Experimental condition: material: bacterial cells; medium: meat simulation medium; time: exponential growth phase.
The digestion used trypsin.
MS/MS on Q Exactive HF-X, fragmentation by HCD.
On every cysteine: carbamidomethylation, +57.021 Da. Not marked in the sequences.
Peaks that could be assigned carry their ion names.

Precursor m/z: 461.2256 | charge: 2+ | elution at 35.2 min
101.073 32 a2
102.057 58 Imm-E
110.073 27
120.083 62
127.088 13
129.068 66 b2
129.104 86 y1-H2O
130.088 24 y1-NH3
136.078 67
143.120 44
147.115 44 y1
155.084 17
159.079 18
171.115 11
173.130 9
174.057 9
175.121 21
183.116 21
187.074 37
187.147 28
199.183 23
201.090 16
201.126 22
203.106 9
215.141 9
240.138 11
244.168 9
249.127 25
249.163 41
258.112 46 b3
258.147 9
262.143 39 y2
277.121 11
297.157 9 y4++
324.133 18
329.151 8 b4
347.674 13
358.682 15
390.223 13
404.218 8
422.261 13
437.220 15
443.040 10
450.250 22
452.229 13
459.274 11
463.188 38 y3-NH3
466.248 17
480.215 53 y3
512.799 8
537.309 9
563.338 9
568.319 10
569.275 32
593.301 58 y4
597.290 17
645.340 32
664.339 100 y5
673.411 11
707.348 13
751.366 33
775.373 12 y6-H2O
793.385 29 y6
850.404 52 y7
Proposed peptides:
1. AGEALW(diox)DK [strong]
Modified residues: dioxidation on W6; Molecular formula: C40H60N10O15; Theoretical neutral mass: 920.4240 Da; Cleavages seen: 7 of 7; Source protein: Catabolite control protein A (ccpA, A0AAW9K3S8); Taxon: Carnobacterium maltaromaticum; Measured neutral mass: 920.437 Da; Stretches of unproven order: none